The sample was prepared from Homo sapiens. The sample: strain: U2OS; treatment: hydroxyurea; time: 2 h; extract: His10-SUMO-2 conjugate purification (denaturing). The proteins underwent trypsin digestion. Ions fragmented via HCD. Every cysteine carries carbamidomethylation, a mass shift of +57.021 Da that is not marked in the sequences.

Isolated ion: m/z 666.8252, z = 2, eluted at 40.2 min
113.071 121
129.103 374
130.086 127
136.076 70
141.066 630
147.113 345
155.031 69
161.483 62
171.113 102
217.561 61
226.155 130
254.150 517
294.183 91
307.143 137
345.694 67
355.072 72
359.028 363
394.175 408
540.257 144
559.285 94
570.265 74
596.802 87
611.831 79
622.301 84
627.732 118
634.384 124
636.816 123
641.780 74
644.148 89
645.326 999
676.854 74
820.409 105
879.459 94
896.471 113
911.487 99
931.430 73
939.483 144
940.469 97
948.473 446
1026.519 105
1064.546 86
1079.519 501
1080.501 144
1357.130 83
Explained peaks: 147.113 (y1), 307.143 (y2), 394.175 (y3), 820.409 (y7), 948.473 (y8), 1079.519 (y9), 540.257 (y9++), 596.802 (y10++), 141.066 (b1), 254.150 (b2), 939.483 (b8), 1026.519 (b9), 129.103 (y1-H2O), 130.086 (y1-NH3), 113.071 (a1), 226.155 (a2), 911.487 (a8)
Shortlist:
#1 (carb)-PLMQNRGVSCK	probable
Calculated monoisotopic mass: 1331.6438 Da
Matched intensity: 55%
Organism: Homo sapiens
Measured neutral mass: 1331.636 Da